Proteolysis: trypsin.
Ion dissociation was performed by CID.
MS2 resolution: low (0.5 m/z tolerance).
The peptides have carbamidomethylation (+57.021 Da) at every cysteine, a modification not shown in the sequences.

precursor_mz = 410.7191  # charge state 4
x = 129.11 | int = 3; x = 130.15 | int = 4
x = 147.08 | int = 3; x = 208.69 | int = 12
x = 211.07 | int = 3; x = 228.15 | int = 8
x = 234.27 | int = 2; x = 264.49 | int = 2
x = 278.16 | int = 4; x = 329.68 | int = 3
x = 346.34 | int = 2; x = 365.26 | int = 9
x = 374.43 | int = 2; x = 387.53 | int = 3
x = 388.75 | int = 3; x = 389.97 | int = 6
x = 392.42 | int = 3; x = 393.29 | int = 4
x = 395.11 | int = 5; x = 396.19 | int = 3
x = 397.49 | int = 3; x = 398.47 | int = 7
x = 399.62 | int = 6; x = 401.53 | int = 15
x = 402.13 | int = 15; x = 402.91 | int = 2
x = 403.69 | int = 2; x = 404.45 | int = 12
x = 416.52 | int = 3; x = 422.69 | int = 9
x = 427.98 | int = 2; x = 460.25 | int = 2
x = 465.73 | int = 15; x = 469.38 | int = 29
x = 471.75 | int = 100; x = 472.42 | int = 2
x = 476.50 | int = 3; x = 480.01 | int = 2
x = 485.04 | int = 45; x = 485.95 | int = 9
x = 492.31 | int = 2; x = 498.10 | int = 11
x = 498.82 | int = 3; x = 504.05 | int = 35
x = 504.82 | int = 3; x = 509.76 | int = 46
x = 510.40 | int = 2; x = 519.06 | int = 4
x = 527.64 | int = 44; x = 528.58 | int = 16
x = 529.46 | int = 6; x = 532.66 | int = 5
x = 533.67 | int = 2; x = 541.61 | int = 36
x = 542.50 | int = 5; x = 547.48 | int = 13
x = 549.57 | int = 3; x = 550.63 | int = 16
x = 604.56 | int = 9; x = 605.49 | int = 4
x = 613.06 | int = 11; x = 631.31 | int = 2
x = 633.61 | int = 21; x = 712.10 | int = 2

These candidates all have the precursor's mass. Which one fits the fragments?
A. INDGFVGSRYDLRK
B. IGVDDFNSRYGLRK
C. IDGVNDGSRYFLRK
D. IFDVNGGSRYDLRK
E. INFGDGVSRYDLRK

INFGDGVSRYDLRK, labeled E.

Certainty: 0.98
Matched peaks: y(3) (416.52), y(7)^2 (469.38), y(12)^3 (471.75), y(13)^3 (509.76), y(8)^2 (519.06), b(5) or y(9)^2 (547.48), b(11)^2 (613.06), y(11)^2 (633.61)